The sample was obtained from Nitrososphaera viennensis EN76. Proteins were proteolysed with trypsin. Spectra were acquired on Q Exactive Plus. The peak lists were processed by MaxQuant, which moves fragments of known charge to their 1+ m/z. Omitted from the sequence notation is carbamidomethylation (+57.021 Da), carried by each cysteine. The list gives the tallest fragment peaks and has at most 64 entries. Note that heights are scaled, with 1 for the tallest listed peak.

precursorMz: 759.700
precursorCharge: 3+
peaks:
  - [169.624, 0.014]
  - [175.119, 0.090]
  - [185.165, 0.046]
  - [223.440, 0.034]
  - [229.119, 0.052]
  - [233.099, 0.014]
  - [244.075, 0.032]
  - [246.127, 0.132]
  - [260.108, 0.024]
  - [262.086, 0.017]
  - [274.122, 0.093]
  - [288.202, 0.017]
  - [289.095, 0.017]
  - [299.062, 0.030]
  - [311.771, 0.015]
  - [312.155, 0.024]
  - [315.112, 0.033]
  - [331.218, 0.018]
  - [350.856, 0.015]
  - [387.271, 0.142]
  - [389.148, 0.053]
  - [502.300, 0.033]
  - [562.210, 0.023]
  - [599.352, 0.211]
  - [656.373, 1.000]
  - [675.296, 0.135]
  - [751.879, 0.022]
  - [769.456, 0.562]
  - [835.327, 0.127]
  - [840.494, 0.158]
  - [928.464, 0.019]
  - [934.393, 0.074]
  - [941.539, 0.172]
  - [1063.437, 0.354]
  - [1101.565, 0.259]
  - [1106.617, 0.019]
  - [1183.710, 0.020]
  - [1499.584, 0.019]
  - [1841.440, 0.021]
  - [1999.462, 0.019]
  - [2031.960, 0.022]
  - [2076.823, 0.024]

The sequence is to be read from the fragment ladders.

The precursor has m/z 759.700 and charge 3+, which gives a neutral mass of 2276.078 Da.

y ladder (C-terminus first), start = water + proton (19.018):
y1 175.119: +156.101 = R
y2 288.202: +113.083 = L/I
y3 387.271: +99.069 = V
y4 502.300: +115.029 = D
y5 599.352: +97.052 = P
y6 656.373: +57.021 = G
y7 769.456: +113.083 = L/I
y8 840.494: +71.038 = A
y9 941.539: +101.045 = T
y10 1101.565: +160.026 = C(+57.02)
Step from the last y ion to MH+: 1175.52 = a gap that this step does not resolve

b series | from N-terminus | start H+ (1.007):
b2 274.122: +273.115 = tentatively C(+57.02) + L/I, or S + W, order unknown
b 562.210: +288.088 = tentatively C(+57.02) + Q, order unknown
b 675.296: +113.086 = L/I
b 835.327: +160.031 = C(+57.02)
b 934.393: +99.066 = V
b 1063.437: +129.044 = E

Given the precursor mass, the b ion at 1063.437 and the y ion at 1101.565 break bonds that are 113.09 apart: L/I

What the steps support is [273.115][288.088]LCVELCTALGPDVLR; they leave the rest open. L stands for leucine or isoleucine, which have the same mass.

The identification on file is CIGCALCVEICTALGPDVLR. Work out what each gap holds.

The gap of 273.115 is C(+57.02)I, calculated 273.115.
The gap of 288.088 is GC(+57.02)A, calculated 288.089.
Peptide mass: 2276.079 Da (calculated).

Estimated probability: 99%
Interpreted peaks:
175.119 → y1 +R
288.202 → y2 +L
387.271 → y3 +V
502.300 → y4 +D
599.352 → y5 +P
656.373 → y6 +G
769.456 → y7 +L
840.494 → y8 +A
941.539 → y9 +T
1101.565 → y10 +C
274.122 → b2 +CI
562.210 → b5 +GCA
675.296 → b6 +L
835.327 → b7 +C
934.393 → b8 +V
1063.437 → b9 +E
246.127 → a2
229.119 → internal VE
244.075 → internal CT-H2O
260.108 → internal CV
262.086 → internal CT
289.095 → internal GCA
312.155 → internal PDV
389.148 → internal CVE